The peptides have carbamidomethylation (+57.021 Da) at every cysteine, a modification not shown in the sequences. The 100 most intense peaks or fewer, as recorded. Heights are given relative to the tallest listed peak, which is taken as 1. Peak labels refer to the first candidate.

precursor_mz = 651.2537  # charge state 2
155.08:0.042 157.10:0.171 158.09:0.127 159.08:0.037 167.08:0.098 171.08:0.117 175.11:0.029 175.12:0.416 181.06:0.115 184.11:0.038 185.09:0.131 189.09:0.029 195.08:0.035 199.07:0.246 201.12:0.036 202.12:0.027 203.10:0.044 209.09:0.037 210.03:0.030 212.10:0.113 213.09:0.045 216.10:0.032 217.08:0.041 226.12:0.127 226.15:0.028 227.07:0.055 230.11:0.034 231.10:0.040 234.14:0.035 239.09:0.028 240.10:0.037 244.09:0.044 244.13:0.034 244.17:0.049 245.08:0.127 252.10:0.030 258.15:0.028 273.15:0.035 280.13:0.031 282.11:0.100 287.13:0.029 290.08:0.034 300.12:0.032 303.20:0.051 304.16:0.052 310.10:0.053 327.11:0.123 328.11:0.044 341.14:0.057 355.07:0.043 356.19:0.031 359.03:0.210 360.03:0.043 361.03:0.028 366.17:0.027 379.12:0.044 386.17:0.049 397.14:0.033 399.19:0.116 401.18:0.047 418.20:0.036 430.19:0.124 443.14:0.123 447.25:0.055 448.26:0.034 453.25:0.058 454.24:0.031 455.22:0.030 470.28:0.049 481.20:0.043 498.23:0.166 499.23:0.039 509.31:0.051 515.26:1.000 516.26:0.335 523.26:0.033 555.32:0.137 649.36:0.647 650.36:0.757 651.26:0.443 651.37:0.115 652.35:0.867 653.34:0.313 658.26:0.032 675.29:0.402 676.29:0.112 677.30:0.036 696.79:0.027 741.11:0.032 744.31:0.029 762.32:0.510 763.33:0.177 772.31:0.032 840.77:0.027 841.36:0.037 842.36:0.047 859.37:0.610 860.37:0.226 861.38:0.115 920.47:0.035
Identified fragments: 157.10 internal PS-CO; 158.09 y1-NH3; 167.08 internal PS-H2O; 171.08 a2; 175.12 y1; 181.06 b2-H2O; 184.11 internal PN-CO; 185.09 internal PS; 189.09 internal SE-CO; 199.07 b2; 212.10 internal PN; 213.09 internal DP; 216.10 internal NE-CO; 217.08 internal SE; 227.07 internal ED-H2O; 244.09 internal NE; 245.08 internal ED; 287.13 y2-NH3; 300.12 a3; 304.16 y2; 310.10 b3-H2O; 341.14 internal PNE; 401.18 y3-NH3; 418.20 y3; 430.19 y7^2; 443.14 b4; 498.23 y4-NH3; 499.23 y4-NH3 iso1; 515.26 y4; 516.26 y4 iso1; 658.26 y5-NH3; 675.29 y5; 676.29 y5 iso1; 677.30 y5 iso2; 744.31 y6-H2O; 762.32 y6; 841.36 y7-H2O; 859.37 y7; 860.37 y7 iso1; 861.38 y7 iso2
Peptide call: [Gln->pyro-Glu]-QSEDPSCPNER
Assignment confidence: near certain, 99%
Mods: cyclisation to pyroglutamate on the N-terminus
Elemental formula: C50H76N16O23S
Calculated mass: 1300.4990 Da
Precursor error: -4.7 ppm
Share of listed intensity explained: 51%
Backbone bonds with an ion: 8 of 10
From protein: Anoctamin-6 (ANO6, Q4KMQ2)
Position in protein: 255-265

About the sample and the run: The sample analysed here came from Homo sapiens. Proteogenomic study of the HEK-293 human cell line that searched shotgun proteome data against a customised database built from exome data to find coding genomic variants at the proteome level. The runs are HEK-293 lysate digests, mostly a fractionated series with repeat injections, plus a few unfractionated runs. Digestion was done with trypsin. Dissociation method: HCD.